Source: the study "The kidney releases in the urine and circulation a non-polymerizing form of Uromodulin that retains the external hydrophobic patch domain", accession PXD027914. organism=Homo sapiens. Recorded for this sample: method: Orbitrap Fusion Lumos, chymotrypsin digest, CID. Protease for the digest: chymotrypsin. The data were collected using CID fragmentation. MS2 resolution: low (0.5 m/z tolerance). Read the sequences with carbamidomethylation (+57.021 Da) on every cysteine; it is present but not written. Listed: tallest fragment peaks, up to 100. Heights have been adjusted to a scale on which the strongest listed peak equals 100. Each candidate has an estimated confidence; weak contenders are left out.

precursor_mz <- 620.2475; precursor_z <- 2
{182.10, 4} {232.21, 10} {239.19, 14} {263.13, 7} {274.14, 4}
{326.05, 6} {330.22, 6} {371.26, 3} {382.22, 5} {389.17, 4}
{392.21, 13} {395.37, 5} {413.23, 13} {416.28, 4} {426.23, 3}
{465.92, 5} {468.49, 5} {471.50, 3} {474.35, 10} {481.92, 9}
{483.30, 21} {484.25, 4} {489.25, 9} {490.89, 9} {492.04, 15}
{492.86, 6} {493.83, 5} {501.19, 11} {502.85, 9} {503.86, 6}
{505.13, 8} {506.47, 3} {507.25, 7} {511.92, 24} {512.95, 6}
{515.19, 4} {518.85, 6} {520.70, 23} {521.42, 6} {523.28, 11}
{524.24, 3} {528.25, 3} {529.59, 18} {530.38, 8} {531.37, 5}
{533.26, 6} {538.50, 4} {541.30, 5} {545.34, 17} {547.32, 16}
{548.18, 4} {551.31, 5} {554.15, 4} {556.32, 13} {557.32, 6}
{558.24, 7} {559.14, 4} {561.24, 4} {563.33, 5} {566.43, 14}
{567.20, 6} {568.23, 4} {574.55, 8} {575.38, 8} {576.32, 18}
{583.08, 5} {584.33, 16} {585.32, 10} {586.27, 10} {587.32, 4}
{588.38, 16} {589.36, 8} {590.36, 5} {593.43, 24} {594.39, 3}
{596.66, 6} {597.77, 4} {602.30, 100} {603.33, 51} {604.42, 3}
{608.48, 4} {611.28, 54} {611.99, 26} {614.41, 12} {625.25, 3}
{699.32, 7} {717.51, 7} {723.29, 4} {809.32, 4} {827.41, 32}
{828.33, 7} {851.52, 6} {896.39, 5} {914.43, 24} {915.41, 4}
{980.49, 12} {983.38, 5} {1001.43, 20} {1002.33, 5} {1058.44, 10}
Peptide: GQ(deam)HGSGSSQSSGY
Posterior probability: 0.90
Other contenders: none in contention
Chemical formula: C48H70N16O23 | Calculated monoisotopic mass: 1238.4800 Da | Error: +0.4 ppm | Intensity explained: 24% | Bond coverage: 5 of 12 | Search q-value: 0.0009 | Order taken from the database: G1-S8
Peak assignments: 611.28 (precursor-H2O 2+) | 827.41 (b9) | 914.43 (b10) | 1001.43 (b11) | 584.33 (a7) | 239.19 (y2) | 413.23 (y4) | 523.28 (y5-H2O) | 1058.44 (b12) | 699.32 (b8) | 828.33 (b9 13C) | 507.25 (b6-H2O) | 983.38 (b11-H2O) | 1002.33 (b11 13C) | 541.30 (y5) | 896.39 (b10-H2O) | 809.32 (b9-H2O) | 915.41 (b10 13C) | 182.10 (y1)